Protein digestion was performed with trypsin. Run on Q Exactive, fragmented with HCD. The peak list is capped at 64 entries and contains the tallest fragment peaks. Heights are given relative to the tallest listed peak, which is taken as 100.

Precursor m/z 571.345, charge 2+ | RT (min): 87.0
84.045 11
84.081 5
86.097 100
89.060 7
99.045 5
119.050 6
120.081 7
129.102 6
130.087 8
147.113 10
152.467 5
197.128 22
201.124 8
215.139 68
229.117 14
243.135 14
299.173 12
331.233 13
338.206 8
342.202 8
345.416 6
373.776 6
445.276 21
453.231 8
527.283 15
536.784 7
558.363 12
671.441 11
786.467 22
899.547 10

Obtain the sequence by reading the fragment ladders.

The precursor has m/z 571.345 and charge 2+, which gives a neutral mass of 1140.675 Da.

Here is the y series, read from the C-terminus and starting from water plus a proton (19.018):
y1 147.113: +128.095 = K
y3 331.233: +184.120 = possibly A + L/I
y4 445.276: +114.043 = N
y5 558.363: +113.087 = L/I
y6 671.441: +113.078 = L/I
y7 786.467: +115.026 = D
y8 899.547: +113.080 = L/I
Gap between the last y ion and the whole peptide (MH+): 242.14 = possibly E + L/I, or K + N

The steps fix [242.14]LDLLN[184.120]K, where a mass stands for residues that they leave open. Any L could be I.

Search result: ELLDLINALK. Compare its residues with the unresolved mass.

Gap 242.14 -> EL (242.127)
Gap 184.120 -> AL (184.121)
Total: 1140.675 Da calculated, 1140.675 Da from the precursor.

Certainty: 99%
Matched peaks:
147.113,y1
331.233,y3
445.276,y4
558.363,y5
671.441,y6
786.467,y7
899.547,y8
243.135,b2
129.102,y1-H2O
130.087,y1-NH3
338.206,b3-H2O
453.231,b4-H2O
215.139,a2
201.124,internal LD-CO
229.117,internal LD
299.173,internal INA
342.202,internal LLD
84.045,imm E-H2O
84.081,imm K-NH3
86.097,imm L/I